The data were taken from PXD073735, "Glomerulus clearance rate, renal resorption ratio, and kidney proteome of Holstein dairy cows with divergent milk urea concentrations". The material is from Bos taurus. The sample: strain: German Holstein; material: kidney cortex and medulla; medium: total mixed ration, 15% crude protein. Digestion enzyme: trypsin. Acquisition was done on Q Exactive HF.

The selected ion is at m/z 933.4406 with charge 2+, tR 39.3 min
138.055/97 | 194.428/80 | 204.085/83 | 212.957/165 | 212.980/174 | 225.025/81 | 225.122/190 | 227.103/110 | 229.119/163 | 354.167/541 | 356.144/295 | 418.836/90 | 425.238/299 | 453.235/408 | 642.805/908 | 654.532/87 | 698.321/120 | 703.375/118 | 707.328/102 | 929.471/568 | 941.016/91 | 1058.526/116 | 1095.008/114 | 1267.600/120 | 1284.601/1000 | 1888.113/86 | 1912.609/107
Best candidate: (pyro)-QLEVEPEEPEGENKQK
Probability correct: 90%
PTMs: cyclisation to pyroglutamate on the N-terminus; Formula: C79H124N20O32; Calculated monoisotopic mass: 1864.8691 Da; Intensity explained: 80%; Bond coverage: 7 of 15; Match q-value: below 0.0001; From protein: Lon protease homolog, mitochondrial (LONP1, Q59HJ6); Protein positions: 220-235; Taxon: Bos taurus; Measured neutral mass: 1864.867 Da; Order not shown by the fragments: Q1-L2, P6-E7, P9-E10, G11-K16
Explained peaks: 225.122 = b2, 227.103 = internal EP, 229.119 = internal EV, 354.167 = b3, 356.144 = internal EPE, 425.238 = a4, 453.235 = b4, 642.805 = y11(2+), 698.321 = y12-H2O(2+), 703.375 = y6, 707.328 = y12(2+), 929.471 = y8, 1058.526 = y9, 1267.600 = y11-NH3, 1284.601 = y11